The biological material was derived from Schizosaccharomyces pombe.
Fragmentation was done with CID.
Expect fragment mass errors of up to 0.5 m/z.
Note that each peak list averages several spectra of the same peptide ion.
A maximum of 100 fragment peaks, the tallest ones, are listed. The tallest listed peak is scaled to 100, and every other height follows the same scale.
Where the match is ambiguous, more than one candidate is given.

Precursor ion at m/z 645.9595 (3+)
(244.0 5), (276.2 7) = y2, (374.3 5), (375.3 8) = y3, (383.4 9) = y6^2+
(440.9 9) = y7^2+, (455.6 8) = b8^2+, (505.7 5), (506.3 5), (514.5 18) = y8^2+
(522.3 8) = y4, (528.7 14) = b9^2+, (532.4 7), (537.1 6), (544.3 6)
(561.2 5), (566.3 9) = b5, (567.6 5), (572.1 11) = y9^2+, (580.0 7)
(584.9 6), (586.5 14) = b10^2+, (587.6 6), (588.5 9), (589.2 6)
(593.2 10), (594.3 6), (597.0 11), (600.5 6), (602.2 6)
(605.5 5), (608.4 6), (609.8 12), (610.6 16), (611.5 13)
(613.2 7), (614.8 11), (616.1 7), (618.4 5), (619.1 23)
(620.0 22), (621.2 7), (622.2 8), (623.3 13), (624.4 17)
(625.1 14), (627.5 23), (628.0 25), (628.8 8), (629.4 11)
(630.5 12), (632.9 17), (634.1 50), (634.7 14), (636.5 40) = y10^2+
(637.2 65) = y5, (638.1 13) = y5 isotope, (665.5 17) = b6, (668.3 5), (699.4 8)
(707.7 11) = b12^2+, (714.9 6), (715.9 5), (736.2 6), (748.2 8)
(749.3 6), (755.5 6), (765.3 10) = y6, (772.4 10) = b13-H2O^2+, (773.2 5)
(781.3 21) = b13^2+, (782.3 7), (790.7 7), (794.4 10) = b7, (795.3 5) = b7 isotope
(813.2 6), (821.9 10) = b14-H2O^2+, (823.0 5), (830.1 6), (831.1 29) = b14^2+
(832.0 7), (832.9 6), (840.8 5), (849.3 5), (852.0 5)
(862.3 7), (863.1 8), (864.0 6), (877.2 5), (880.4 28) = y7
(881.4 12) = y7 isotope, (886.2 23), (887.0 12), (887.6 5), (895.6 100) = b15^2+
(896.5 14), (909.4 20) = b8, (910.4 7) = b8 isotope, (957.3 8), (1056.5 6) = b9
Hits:
- THIDVVEDFDQDM(ox)VEK (0.99)
Chemical formula: C82H126N20O32S; Matched intensity: 44%; From protein: Orotidine 5'-phosphate decarboxylase (ura4, P14965); Location: 63-78; Organism: Schizosaccharomyces pombe